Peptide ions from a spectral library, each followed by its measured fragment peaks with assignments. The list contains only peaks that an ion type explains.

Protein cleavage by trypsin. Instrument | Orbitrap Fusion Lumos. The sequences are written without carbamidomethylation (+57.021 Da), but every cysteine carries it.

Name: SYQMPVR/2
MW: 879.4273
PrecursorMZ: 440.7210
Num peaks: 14
101.071 21 imm(Q)
136.075 20 imm(Y)
169.133 4 int(PV-CO)
175.119 19 y1
197.128 4 int(PV)
223.107 100 a2
251.103 7 b2
307.163 3 y5-NH3++
354.213 14 y3-NH3
371.240 35 y3
379.164 4 b3
502.280 42 y4
613.313 20 y5-NH3
630.338 64 y5
Certainty: very likely, 95%

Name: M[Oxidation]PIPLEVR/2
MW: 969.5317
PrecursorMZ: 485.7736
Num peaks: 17
158.092 1 y1-NH3
175.119 8 y1
181.097 10 b2-CH4SO
183.149 3 int(PI-CO)
211.143 2 int(PI)
217.098 2 a2
245.095 12 b2
294.180 12 b3-CH4SO
358.178 15 b3
363.729 1 y6++
439.252 1 int(PLEV)
476.768 2 prec-H2O++
516.312 3 y4
596.341 2 y5-NH3
613.365 100 y5
726.450 12 y6
823.501 19 y7
Certainty: near certain, 98%

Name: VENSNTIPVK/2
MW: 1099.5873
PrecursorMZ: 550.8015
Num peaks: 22
102.054 5 imm(E)
129.102 7 y1-H2O
130.086 5 y1-NH3
147.113 15 y1
169.132 6 int(PV-CO)
197.128 6 int(PV)
201.123 53 a2
202.081 5 int(NS)
229.117 31 b2
246.181 6 y2
343.162 5 b3
343.233 100 y3
417.174 9 int(NSNT)
427.734 3 y8-H2O++
456.320 5 y4
557.360 5 y5
627.269 3 b6-H2O
671.405 5 y6
758.436 14 y7
855.458 8 y8-NH3
872.481 48 y8
1001.523 16 y9
Certainty: near certain, 99%

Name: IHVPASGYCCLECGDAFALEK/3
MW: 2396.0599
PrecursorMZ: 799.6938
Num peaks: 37
110.071 9 imm(H)
120.080 6 imm(F)
129.102 8 y1-H2O
130.086 7 y1-NH3
133.043 63 imm(C(cam))
136.075 74 imm(Y)
147.113 16 y1
219.112 7 int(AF)
223.155 5 a2
237.135 6 int(HV)
246.127 12 int(CL-CO)
251.149 65 b2
258.145 22 y2-H2O
274.120 8 int(CL)
276.154 17 y2
321.068 9 int(CC)
333.087 20 int(CGD)
350.218 100 b3
389.238 29 y3
404.123 6 int(CGDA)
413.213 7 b8++
460.276 44 y4
605.341 5 b6
607.347 28 y5
644.355 15 b7-H2O
662.359 57 b7
678.382 32 y6
793.406 10 y7
797.431 25 a8
825.425 53 b8
850.430 55 y8
985.457 21 b9
1010.458 82 y9
1122.491 9 y10-NH3
1139.499 62 y10
1145.491 25 b10
1252.581 21 y11
Certainty: near certain, 99%